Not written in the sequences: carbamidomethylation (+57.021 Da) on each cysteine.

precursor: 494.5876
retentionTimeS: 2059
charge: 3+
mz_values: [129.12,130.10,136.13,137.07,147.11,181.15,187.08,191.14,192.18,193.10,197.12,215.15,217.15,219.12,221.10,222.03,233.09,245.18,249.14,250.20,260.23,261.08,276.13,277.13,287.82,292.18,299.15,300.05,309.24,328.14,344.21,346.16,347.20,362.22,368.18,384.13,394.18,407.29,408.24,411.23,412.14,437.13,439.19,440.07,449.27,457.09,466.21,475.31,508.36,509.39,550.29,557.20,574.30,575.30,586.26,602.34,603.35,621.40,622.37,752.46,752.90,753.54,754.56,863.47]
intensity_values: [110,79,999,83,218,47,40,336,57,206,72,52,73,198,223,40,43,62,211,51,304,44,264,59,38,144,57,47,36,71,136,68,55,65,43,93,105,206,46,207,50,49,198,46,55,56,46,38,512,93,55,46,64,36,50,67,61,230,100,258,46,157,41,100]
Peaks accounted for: 129.12 [y1-H2O], 136.13 [imm. Y], 147.11 [y1], 191.14 [a2], 219.12 [b2], 260.23 [y2], 276.13 [b3], 407.29 [y3], 408.24 [y3 iso1], 411.23 [a4], 439.19 [b4], 440.07 [b4 iso1], 508.36 [y4], 509.39 [y4 iso1], 574.30 [a5], 602.34 [b5], 621.40 [y5], 622.37 [y5 iso1], 752.46 [y6], 863.47 [y7-NH3]
What it could be:
  AFGYYQMITFLK (confidence 99%)
PTMs: none; Monoisotopic mass: 1480.7425 Da; Precursor error: -1.0 ppm; Share of listed intensity explained: 59%; Backbone bonds with an ion: 10 of 11; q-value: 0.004; Protein match: Small ribosomal subunit protein uS3c (rps3, Q08365); Protein's organism: Chlamydomonas reinhardtii; Observed mass: 1480.741 Da; Order not fixed by the main ion series: A1-F2

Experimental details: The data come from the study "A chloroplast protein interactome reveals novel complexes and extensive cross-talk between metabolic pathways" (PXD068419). The specimen is from Chlamydomonas reinhardtii. Sample conditions: material: cells; genotype: expressing Venus-3xFLAG-tagged chloroplast protein; treatment: anti-FLAG affinity purification; medium: TP medium, air bubbling, 150 umol photons m-2 s-1 light; extract: FLAG pull-down eluate, in-gel tryptic digest. Protease used: trypsin. The instrument in this experiment was Orbitrap Fusion Lumos. Fragment masses are of low resolution, good to about 0.5 m/z.